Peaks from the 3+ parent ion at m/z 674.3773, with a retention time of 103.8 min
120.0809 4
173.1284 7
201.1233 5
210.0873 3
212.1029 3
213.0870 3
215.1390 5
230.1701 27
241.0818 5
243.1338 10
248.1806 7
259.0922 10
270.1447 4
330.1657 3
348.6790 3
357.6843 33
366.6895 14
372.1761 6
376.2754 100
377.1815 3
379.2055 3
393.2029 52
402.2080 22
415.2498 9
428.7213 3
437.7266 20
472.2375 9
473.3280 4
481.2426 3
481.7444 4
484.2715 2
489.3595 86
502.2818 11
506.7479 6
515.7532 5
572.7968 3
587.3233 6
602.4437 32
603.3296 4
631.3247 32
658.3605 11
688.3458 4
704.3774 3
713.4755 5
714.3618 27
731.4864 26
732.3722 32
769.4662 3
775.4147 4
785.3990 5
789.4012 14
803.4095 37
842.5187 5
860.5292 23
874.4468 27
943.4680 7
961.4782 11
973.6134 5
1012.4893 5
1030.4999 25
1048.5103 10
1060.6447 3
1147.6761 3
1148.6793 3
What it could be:
1) [TMT6plex]-GGASETAASSLEELLK[TMT6plex] (99%)
PTMs: a TMT 6/10/11-plex tag on the N-terminus and a TMT 6/10/11-plex tag on K16
Calculated monoisotopic mass: 2020.1094 Da
Intensity explained: 71%
Protein's organism: Drosophila melanogaster
Neutral mass: 2020.110 Da
Annotation:
  376.2754 y1
  489.3595 y2
  803.4095 b7
  602.4437 y3
  732.3722 b6
  631.3247 b5
  874.4468 b8
  230.1701 tag ion
  714.3618 b6-H2O
  731.4864 y4
  1030.4999 b10-H2O
  860.5292 y5
  961.4782 b9
  502.2818 b4
  259.0922 internal EE
  243.1338 internal LE
  1048.5103 b10
  415.2498 b3
  943.4680 b9-H2O
  173.1284 internal SL-CO
  372.1761 internal LEE
  842.5187 y5-H2O
  201.1233 internal SL
  785.3990 b7-H2O
  973.6134 y6
  713.4755 y4-H2O
  215.1390 internal LE-CO
  241.0818 internal EE-H2O
  603.3296 a5
  775.4147 a7
  704.3774 a6
  1060.6447 y7
  330.1657 internal SLE
  1148.6793 y8 13C
  1147.6761 y8
  484.2715 b4-H2O

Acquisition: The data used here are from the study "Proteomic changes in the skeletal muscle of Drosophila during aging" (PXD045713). Species: Drosophila melanogaster. Proteolysis was carried out with trypsin. Fragmentation: HCD; instrument: Orbitrap Fusion.